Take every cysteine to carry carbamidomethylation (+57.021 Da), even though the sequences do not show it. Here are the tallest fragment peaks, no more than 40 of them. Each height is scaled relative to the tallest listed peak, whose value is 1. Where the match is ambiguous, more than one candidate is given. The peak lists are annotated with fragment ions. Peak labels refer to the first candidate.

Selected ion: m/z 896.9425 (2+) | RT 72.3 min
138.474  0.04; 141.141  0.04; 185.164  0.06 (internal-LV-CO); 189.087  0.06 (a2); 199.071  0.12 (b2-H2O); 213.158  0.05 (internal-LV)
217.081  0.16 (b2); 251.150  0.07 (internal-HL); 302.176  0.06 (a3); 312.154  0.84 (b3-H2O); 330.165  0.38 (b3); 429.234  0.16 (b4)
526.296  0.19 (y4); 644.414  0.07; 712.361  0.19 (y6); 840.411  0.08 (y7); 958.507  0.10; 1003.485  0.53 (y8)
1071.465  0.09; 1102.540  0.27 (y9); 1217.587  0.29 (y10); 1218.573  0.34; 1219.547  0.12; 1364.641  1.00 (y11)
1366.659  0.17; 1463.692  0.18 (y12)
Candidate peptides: {"DTLVFDVYQGEHLEK": "99%"}
Precursor mass error: +1.4 ppm
Explained intensity: 83%
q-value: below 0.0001
Precursor neutral mass: 1791.870 Da
Order taken from the database: D1-T2, G10-E11, H12-K15

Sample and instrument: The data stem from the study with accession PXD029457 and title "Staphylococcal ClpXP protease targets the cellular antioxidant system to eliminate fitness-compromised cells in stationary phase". Sampled organism(s): Staphylococcus aureus. The study asks how Staphylococcus aureus maintains population fitness in stationary phase after growth with excess glucose, proposing that acetate-induced protein damage triggers ClpXP-dependent cell death by degrading antioxidant capacity. Proteomes of a clpP mutant and wild type were compared in stationary phase, with three biological replicates per group. The proteins were cleaved with trypsin. Acquisition was done on Orbitrap Fusion Lumos.